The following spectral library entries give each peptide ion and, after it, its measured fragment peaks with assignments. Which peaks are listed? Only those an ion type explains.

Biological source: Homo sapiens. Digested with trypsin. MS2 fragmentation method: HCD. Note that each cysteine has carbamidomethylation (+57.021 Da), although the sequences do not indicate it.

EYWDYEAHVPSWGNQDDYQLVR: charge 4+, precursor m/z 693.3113
110.07  12 "immonium H"
136.08  60 "immonium Y"
159.09  100 "immonium W"
172.07  6 "internal GN"
175.12  31 "y(1)"
185.17  26 "internal LV-28"
213.16  13 "internal LV"
237.14  5 "internal HV"
251.10  12 "internal DY-28"
265.12  48 "a(2)"
274.19  21 "y(2)"
275.10  8 "b(2)-18"
279.10  6 "internal DY"
292.13  6 "internal YQ"
293.11  13 "b(2)"
302.11  14 "internal WD"
308.17  6 "internal AHV"
338.15  5 "internal EAH"
387.27  40 "y(3)"
437.21  6 "internal EAHV"
461.18  11 "b(3)-18"
498.31  12 "y(4)-17"
509.75  7 "y(8)-18(2+)"
510.25  8 "y(8)-18(2+)+i"
515.33  44 "y(4)"
576.21  12 "b(4)-18"
678.39  45 "y(5)"
793.42  49 "y(6)"
890.44  6 "y(7)-18"
891.43  5 "y(7)-17"
908.45  56 "y(7)"
1019.48  8 "y(8)-17"
1036.51  8 "y(8)"
1076.42  5 "b(8)-18"
1094.42  5 "b(8)"
1190.55  6 "y(10)-17"
1193.50  10 "b(9)"
1207.57  5 "y(10)"
Confidence: 99%

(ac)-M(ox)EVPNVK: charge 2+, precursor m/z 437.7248
129.10  7 "y(1)-18"
130.09  5 "y(1)-17"
147.11  7 "y(1)"
162.06  10 "a(1)"
184.11  1 "internal PN-28"
190.05  73 "b(1)"
212.10  25 "internal PN"
228.17  1 "y(2)-18"
229.14  1 "y(4)(2+)"
246.18  9 "y(2)"
255.10  8 "b(2)-64"
308.16  1 "internal EVP-18"
311.17  22 "internal VPN"
319.10  11 "b(2)"
326.17  8 "internal EVP"
343.20  4 "y(6)(2+)"
354.17  8 "b(3)-64"
360.23  6 "y(3)"
390.17  2 "a(3)"
405.72  18 "precursor-64(2+)"
410.24  2 "internal VPNV"
440.26  6 "y(4)-17"
457.28  100 "y(4)"
556.35  13 "y(5)"
565.27  3 "b(5)-64"
667.38  10 "y(6)-18"
685.39  36 "y(6)"
Confidence: 99%